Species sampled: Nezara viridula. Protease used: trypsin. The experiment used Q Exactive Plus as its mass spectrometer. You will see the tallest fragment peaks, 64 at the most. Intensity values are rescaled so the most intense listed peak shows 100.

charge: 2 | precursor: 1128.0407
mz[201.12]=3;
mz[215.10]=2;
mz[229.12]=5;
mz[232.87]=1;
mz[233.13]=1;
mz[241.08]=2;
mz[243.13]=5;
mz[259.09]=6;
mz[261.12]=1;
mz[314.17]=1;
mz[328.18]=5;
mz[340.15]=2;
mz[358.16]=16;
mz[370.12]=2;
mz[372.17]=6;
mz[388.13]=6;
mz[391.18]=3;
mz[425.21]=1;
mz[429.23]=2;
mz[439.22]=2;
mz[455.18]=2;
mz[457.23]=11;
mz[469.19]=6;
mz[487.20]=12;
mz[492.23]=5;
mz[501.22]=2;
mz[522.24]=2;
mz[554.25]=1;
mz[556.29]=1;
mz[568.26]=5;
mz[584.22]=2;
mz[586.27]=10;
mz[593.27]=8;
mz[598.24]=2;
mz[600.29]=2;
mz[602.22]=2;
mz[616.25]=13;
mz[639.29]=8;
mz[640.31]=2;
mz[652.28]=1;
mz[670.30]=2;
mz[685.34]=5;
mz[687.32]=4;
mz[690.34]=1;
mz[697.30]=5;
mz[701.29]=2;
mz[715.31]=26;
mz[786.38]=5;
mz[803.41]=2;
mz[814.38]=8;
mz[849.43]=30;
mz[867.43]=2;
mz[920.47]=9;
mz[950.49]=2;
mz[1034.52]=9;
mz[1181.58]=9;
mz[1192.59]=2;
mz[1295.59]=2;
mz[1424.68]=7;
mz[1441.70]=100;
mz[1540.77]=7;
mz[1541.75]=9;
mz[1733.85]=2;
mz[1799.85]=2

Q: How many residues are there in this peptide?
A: 19 residues in total.

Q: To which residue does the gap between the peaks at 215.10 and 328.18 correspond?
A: The separation is 113.08, consistent with leucine or isoleucine (L/I) at residue mass 113.08.

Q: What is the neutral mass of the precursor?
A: Neutral mass: 2254.067 Da; formula: (m/z − 1.00728) × 2.

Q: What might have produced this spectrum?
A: VDLEEEVPYFNAPIFTEDK (very high, 99%)

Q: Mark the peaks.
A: y3 = 391.18 | y4 = 492.23 | y5 = 639.29 | y7 = 849.43 | y8 = 920.47 | y9 = 1034.52 | y10 = 1181.58 | y12 = 1441.70 | y13 = 1540.77 | b2 = 215.10 | b3 = 328.18 | b4 = 457.23 | b5 = 586.27 | b6 = 715.31 | b7 = 814.38 | y12-NH3 = 1424.68 | b4-H2O = 439.22 | b5-H2O = 568.26 | b6-H2O = 697.30 | a4 = 429.23 | a6 = 687.32 | a7 = 786.38 | DL-CO internal = 201.12 | DL internal = 229.12 | PY-CO internal = 233.13 | EE-H2O internal = 241.08 | LE internal = 243.13 | EE internal = 259.09 | PY internal = 261.12 | DLE-H2O internal = 340.15 | DLE internal = 358.16 | EEE-H2O internal = 370.12 | LEE internal = 372.17 | EEE internal = 388.13 | DLEE internal = 487.20 | LEEE internal = 501.22 | PYFN internal = 522.24 | PYFNA internal = 593.27

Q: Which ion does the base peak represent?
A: The peak at m/z 1441.70 comes from y12, that is, the last 12 residues (PYFNAPIFTEDK), charge 1+.

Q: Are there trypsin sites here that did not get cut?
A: No.

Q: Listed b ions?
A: b2, b3, b4, b5, b6 and b7.

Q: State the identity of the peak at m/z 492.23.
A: It is y4 at m/z 492.23: the last 4 residues (TEDK), charge 1+.